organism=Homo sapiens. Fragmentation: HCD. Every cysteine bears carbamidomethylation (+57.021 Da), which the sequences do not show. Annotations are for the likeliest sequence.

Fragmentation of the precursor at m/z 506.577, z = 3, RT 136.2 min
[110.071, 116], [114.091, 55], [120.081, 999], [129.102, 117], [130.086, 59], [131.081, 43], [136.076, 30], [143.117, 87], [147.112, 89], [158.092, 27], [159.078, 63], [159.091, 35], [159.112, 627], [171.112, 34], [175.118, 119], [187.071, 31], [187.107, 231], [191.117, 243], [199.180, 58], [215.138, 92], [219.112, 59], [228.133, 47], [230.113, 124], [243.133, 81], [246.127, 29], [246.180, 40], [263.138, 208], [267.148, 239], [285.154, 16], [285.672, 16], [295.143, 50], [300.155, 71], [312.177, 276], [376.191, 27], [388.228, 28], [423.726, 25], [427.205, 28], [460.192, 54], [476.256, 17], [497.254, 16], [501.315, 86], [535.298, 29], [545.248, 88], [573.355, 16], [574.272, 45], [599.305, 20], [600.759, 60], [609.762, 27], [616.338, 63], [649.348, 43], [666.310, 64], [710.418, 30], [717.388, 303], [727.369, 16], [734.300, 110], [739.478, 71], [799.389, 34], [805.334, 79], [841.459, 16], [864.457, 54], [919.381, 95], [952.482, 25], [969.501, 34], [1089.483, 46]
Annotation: 175.118 (y1); 312.177 (y2); 427.205 (y3); 574.272 (y4); 734.300 (y5); 805.334 (y6); 919.381 (y7); 460.192 (y7++); 1089.483 (y9); 545.248 (y9++); 609.762 (y10++); 666.310 (y11++); 187.107 (b2); 158.092 (y1-NH3); 600.759 (y10-H2O++); 159.112 (a2); 143.117 (GL-CO internal); 159.078 (EG-CO internal); 171.112 (GL internal); 187.071 (EG internal); 215.138 (LE-CO internal); 228.133 (LN internal); 243.133 (LE internal); 285.154 (GLN internal); 300.155 (LEG internal); 110.071 (imm(H)); 120.081 (imm(F))
Best match: SVLEGLNACFDHR
P(correct): 99%
PTMs: only the fixed ones | Chemical formula: C64H100N20O21S | Calculated mass: 1516.7093 Da | Bond coverage: 10 of 12 | Source protein: Midasin (MDN1, Q9NU22) | Protein positions: 1831-1843 | Taxon: Homo sapiens | Precursor neutral mass: 1516.709 Da | Order not shown by the fragments: S1-V2, G5-L6